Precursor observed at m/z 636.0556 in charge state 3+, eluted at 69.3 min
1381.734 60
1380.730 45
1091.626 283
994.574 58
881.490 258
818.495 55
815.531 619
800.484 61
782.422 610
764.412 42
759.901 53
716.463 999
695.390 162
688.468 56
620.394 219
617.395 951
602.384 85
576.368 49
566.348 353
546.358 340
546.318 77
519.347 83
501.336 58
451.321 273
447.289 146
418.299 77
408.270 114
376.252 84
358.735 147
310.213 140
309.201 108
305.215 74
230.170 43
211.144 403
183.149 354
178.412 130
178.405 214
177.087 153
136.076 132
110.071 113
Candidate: [TMTpro]-AAVAVVPLVSEDK[TMTpro]
Confidence: 0.99
Matched intensity: 76%
Bond coverage: 12 of 12
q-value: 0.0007
Taxon: Homo sapiens
Measured neutral mass: 1905.145 Da
Stretches of unproven order: none
Annotation: 716.463 is b5 | 617.395 is b4 | 815.531 is b6 | 782.422 is y4 | 211.144 is internal PL | 183.149 is internal PL-28 | 566.348 is y2 | 546.358 is b3 | 1091.626 is y7 | 451.321 is y1 | 881.490 is y5 | 695.390 is y3 | 447.289 is b2 | 310.213 is internal VPL | 376.252 is b1 | 546.318 is y7^2 | 305.215 is intact tag | 994.574 is y6 | 688.468 is a5 | 764.412 is y4-18

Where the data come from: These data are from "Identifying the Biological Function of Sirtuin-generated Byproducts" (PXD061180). The sample is from Homo sapiens. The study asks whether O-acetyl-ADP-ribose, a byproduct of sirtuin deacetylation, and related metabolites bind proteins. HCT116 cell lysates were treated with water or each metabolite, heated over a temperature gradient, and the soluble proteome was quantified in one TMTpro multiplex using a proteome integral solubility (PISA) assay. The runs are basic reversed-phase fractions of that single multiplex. Digested with trypsin. MS2 spectra: HCD, acquired on Orbitrap Fusion Lumos.